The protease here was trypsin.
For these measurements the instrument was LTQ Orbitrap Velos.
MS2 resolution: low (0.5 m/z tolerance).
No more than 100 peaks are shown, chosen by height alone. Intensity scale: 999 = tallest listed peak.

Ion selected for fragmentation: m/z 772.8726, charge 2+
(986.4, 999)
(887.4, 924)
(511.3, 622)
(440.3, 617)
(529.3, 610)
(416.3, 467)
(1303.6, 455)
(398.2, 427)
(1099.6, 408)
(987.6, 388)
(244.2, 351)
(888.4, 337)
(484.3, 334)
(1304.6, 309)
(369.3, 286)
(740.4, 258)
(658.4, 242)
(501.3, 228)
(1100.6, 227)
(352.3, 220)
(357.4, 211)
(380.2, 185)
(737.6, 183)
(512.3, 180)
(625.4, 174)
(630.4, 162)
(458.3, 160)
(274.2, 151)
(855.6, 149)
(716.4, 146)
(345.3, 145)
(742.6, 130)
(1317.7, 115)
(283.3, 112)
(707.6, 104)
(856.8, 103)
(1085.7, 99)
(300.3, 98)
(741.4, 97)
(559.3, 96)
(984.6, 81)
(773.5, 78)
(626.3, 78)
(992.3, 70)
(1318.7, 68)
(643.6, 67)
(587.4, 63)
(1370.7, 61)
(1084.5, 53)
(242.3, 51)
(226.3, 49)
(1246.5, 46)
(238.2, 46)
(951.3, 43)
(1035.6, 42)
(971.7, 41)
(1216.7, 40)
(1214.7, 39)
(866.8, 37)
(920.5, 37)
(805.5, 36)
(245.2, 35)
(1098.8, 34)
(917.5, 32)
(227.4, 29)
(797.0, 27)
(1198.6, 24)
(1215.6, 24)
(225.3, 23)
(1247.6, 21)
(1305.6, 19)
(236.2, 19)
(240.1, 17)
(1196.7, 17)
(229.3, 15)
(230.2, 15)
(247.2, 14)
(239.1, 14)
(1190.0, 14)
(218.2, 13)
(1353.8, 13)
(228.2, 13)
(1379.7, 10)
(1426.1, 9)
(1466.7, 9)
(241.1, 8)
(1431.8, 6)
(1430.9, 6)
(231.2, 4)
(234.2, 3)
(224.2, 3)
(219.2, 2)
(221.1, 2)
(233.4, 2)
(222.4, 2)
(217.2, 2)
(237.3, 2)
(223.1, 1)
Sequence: IQGFIVFDDYGDR, probability 0.99
Modifications: none; Molecular formula: C71H101N17O22; Precursor error: -0.0 ppm; Matched intensity: 44%; Bond coverage: 11 of 12; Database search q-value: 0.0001
Fragment matches: 242.3 (b2+), 559.3 (b5+), 625.4 (y5+), 626.3 (y5+ isotope), 630.4 (a6+), 658.4 (b6+), 707.6 (y12-H2O++), 716.4 (y12++), 740.4 (y6+), 741.4 (y6+ isotope), 805.5 (b7+), 887.4 (y7+), 888.4 (y7+ isotope), 920.5 (b8+), 986.4 (y8+), 987.6 (y8+ isotope), 1035.6 (b9+), 1099.6 (y9+), 1100.6 (y9+ isotope), 1198.6 (b10+), 1246.5 (y10+), 1247.6 (y10+ isotope), 1303.6 (y11+), 1304.6 (y11+ isotope), 1370.7 (b12+)